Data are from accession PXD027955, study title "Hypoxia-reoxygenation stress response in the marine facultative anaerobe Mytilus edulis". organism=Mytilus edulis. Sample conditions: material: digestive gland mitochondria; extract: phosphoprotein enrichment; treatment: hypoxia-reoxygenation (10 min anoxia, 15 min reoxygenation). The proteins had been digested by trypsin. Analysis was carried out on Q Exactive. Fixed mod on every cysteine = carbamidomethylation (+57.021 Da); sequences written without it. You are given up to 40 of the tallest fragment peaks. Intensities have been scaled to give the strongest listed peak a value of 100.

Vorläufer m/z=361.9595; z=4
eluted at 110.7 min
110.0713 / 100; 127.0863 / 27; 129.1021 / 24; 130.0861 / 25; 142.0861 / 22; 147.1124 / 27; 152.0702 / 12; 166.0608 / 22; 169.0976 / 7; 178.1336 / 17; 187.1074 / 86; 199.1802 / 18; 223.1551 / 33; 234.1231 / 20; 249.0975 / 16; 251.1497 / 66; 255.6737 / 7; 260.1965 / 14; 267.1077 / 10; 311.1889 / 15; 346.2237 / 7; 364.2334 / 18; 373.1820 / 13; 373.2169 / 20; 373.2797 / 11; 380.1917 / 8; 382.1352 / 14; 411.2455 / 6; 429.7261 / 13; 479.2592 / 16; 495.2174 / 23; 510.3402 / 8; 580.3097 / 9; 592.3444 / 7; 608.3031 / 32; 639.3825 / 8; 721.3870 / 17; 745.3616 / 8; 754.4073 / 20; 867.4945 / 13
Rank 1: DVLHLLDEHLLK, 99%
Elemental formula: C66H109N17O19; Error: +0.2 ppm; Explained intensity: 69%; Bond coverage: 8 of 11; Source protein: YWHAB_Q_Z (MEDL_691, A0A8S3PR18); Precursor neutral mass: 1443.809 Da; Stretches of unproven order: D1-L3, H4-L5
Peaks accounted for: 147.11 y1, 260.20 y2, 373.28 y3, 510.34 y4, 255.67 y4^2, 639.38 y5, 754.41 y6, 867.49 y7, 373.22 y9^3, 129.10 y1-H2O, 130.09 y1-NH3, 311.19 y5-H2O^2, 187.11 a2, 223.16 LH-CO internal, 249.10 EH-H2O internal, 251.15 LH internal, 267.11 EH internal, 364.23 LHL internal, 380.19 EHL internal, 382.14 DEH internal, 479.26 HLLD internal, 495.22 LDEH internal, 110.07 immonium H